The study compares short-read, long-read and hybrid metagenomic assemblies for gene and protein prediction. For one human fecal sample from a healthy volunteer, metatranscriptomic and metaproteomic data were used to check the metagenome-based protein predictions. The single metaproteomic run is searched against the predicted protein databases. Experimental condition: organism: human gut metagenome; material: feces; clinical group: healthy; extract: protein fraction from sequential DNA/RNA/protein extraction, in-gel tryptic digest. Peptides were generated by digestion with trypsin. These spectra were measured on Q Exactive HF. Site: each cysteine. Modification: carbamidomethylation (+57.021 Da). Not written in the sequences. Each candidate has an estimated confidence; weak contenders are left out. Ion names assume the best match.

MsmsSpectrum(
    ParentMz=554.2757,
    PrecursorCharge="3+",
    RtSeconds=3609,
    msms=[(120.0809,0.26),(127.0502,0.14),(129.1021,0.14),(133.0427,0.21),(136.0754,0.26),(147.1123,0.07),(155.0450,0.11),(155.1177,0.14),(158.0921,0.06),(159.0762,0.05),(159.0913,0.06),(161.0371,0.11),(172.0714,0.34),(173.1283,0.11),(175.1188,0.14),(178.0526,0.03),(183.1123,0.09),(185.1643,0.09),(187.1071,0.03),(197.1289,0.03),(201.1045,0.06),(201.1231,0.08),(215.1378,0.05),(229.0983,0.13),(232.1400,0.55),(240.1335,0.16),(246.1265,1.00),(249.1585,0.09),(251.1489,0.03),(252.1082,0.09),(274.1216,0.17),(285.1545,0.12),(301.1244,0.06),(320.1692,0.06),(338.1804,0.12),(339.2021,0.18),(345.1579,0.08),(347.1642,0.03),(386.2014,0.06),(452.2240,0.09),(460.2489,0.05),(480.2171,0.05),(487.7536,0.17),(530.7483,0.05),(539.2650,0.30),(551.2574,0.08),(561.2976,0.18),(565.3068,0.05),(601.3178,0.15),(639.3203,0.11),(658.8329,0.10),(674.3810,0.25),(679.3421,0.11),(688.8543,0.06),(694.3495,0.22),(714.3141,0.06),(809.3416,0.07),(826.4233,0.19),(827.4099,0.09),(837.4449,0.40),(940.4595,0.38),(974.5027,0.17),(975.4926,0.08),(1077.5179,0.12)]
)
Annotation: a1 = 133.0427, immonium Y = 136.0754, y1-17 = 158.0921, y1 = 175.1188, internal IT-18 = 197.1289, internal IT = 215.1378, y2 = 232.1400, a2 = 246.1265, internal IH = 251.1489, b2 = 274.1216, b3 = 345.1579, y3 = 347.1642, y4 = 460.2489, y8^2+ = 487.7536, y5 = 561.2976, y11^2+ = 601.3178, y12^2+ = 658.8329, y6 = 674.3810, y13^2+ = 694.3495, y7 = 837.4449, y8 = 974.5027
Leading candidate: CLAN(+0.98)GGIHYITLDGR - firm, 99%
Mods: deamidation on N4
Monoisotopic mass: 1659.8039 Da
Intensity explained: 47%
Backbone bonds with an ion: 11 of 14
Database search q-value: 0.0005
Measured neutral mass: 1659.805 Da
Residues the ladder does not order: C1-L2, G5-I7